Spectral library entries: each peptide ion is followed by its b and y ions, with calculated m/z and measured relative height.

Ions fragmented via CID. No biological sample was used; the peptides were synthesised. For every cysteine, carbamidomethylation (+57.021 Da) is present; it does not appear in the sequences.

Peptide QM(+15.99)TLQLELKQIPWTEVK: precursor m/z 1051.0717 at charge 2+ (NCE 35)
476.271;59 = y4
742.430;29 = y12^2+
759.404;999 = y6
806.459;29 = y13^2+
860.418;29 = b7
863.001;59 = y14^2+
872.488;206 = y7
913.525;88 = y15^2+
928.485;59 = b15^2+
973.502;59 = b8
978.019;59 = b16^2+
987.042;29 = y16^2+
1000.546;206 = y8
1101.597;29 = b9
1128.641;176 = y9
1229.656;59 = b10
1241.725;206 = y10
1342.740;323 = b11
1370.768;118 = y11
1483.852;88 = y12
1611.911;29 = y13

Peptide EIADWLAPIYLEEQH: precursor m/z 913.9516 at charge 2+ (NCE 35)
413.178;10 = y3
429.198;30 = b4
542.221;40 = y4
615.277;90 = b5
655.305;60 = y5
699.856;20 = y11^2+
728.361;190 = b6
792.888;20 = y13^2+
799.398;300 = b7
818.368;80 = y6
1009.535;30 = b9
1028.505;999 = y8
1099.542;619 = y9
1172.599;30 = b10
1212.626;200 = y10
1285.683;20 = b11
1398.705;50 = y11
1414.725;20 = b12
1513.732;20 = y12

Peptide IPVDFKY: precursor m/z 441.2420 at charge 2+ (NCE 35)
182.081;40 = y1
211.144;70 = b2
310.213;30 = b3
336.174;30 = y5^2+
350.705;30 = b6^2+
384.700;999 = y6^2+
425.239;80 = b4
457.245;70 = y3
572.308;90 = b5
671.340;200 = y5
700.403;80 = b6
768.393;220 = y6